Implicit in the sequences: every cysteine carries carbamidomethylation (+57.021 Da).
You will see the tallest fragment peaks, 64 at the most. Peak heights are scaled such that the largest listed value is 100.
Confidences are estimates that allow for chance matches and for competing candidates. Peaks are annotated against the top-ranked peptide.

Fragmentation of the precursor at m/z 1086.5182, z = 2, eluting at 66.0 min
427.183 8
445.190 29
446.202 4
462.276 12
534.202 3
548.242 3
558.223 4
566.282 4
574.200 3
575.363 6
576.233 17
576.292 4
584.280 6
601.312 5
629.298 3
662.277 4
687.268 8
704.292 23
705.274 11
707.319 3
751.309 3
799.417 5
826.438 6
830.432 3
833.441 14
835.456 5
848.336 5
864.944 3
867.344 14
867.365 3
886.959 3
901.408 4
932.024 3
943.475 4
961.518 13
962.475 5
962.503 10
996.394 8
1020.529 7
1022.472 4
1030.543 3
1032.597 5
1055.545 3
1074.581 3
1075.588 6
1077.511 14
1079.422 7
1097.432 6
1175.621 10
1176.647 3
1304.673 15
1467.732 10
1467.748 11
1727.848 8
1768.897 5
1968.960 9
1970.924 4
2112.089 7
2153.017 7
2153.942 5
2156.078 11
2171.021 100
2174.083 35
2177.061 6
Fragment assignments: 2171.021 parent+, 445.190 b4+, 704.292 b6+, 576.233 b5+, 1304.673 y11+, 833.441 y7+, 1077.511 parent-NH3++, 961.518 y8+, 462.276 y4+, 1467.748 y12+, 1175.621 y10+, 1968.960 y16+, 687.268 b6-NH3+, 996.394 b8+, 427.183 b4-H2O+, 1079.422 b9-H2O+, 1097.432 b9+, 575.363 y5+, 1075.588 y9+ 13C, 558.223 b5-H2O+, 943.475 y8-H2O+, 867.365 b7+, 1074.581 y9+
Ranking:
  SDLEMQYETLQEELMALK picked at isotope +1: good, 90%
Molecular formula: C93H151N21O34S2
Theoretical neutral mass: 2170.0174 Da

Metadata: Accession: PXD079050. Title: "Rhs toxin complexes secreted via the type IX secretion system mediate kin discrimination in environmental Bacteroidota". The sample analysed here came from Chryseobacterium nematophagum. The peptides come from proteins digested with trypsin. MS used: timsTOF HT.